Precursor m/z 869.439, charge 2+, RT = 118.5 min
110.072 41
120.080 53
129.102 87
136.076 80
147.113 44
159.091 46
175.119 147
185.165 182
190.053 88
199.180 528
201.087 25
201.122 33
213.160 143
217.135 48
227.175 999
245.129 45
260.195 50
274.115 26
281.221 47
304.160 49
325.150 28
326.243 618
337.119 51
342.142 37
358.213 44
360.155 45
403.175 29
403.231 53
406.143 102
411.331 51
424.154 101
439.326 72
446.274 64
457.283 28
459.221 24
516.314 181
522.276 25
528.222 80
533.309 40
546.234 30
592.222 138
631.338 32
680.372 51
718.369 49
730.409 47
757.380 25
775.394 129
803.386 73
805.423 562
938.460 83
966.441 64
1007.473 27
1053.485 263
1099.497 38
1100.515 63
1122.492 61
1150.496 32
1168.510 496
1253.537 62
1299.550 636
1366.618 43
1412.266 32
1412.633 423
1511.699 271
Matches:
1) IIVIMDS[+27.9949]YGSDLVER | fairly high, 90%
Modified residues: formylation on S7; Formula: C76H124N18O26S; Matched intensity: 70%; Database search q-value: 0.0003; Protein: Long-chain-fatty-acid--CoA ligase 1 (Acsl1, P41216); Protein's organism: Mus musculus; Residues whose order the peaks leave open: none
Identified fragments: 136.076: immonium Y, 175.119: y1, 185.165: internal IV-CO, 199.180: a2, 213.160: internal IV, 217.135: internal IM-CO, 227.175: b2, 245.129: internal IM, 304.160: y2, 326.243: b3, 360.155: internal IMD, 403.231: y3, 411.331: a4, 439.326: b4, 457.283: internal IVIM, 516.314: y4, 631.338: y5, 718.369: y6, 757.380: y7-H2O, 775.394: y7, 938.460: y8, 1053.485: y9, 1150.496: y10-H2O, 1168.510: y10, 1299.550: y11, 1412.633: y12, 1511.699: y13

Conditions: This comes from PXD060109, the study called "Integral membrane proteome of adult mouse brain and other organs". The material is from Mus musculus. Conditions of this sample: genotype: wild type; material: heart; extract: integral membrane fraction (carbonate-extracted); time: adult. For digestion, trypsin was used.